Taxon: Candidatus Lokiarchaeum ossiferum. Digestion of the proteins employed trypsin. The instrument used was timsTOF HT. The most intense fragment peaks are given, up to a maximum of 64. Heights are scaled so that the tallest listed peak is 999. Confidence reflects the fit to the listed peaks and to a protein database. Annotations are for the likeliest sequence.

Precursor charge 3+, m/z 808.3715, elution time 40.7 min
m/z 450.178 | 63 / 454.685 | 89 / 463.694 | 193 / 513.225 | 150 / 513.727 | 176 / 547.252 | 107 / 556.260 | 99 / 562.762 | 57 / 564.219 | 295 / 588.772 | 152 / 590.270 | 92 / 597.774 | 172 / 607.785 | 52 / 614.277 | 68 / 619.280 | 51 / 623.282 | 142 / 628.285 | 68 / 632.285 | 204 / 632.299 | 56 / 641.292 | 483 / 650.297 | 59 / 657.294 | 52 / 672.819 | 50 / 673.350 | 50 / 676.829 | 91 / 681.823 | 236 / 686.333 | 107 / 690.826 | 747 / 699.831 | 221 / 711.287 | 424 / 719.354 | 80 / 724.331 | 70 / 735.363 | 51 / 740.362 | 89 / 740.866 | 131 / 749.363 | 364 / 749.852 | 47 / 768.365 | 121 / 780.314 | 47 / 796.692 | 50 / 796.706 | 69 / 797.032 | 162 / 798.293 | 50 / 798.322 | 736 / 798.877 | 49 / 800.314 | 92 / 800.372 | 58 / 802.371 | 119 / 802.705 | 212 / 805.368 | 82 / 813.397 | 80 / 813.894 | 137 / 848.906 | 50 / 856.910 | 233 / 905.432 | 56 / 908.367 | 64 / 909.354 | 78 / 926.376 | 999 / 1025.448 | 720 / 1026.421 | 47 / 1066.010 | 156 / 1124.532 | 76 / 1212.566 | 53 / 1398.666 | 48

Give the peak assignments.
926.376 (y8), 690.826 (b13-H2O++), 798.322 (y7), 1025.448 (y9), 641.292 (b12-H2O++), 711.287 (y6), 749.363 (b14++), 564.219 (y5), 856.910 (b16++), 699.831 (b13++), 802.705 (precursor-NH3+++), 463.694 (y8++), 513.727 (y9++ iso1), 597.774 (b11-H2O++), 1066.010 (y20++), 513.225 (y9++), 813.894 (b15++ iso1), 740.866 (b14-NH3++), 802.371 (precursor-H2O+++), 547.252 (b10-H2O++), 556.260 (b10++), 454.685 (y8-H2O++), 740.362 (b14-H2O++), 813.397 (b15++), 909.354 (y8-NH3), 1124.532 (y10), 724.331 (b6), 908.367 (y8-H2O), 450.178 (y4), 650.297 (b12++), 562.762 (y10++), 1212.566 (b11), 1398.666 (b13), 780.314 (y7-H2O)

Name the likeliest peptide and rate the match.
EYTCKVTQGTTSVVQSFNRGDC
Probability correct: 0.99

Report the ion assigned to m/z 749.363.
The peak at m/z 749.363 comes from b14++, that is, the first 14 residues (EYTCKVTQGTTSVV), charge 2+.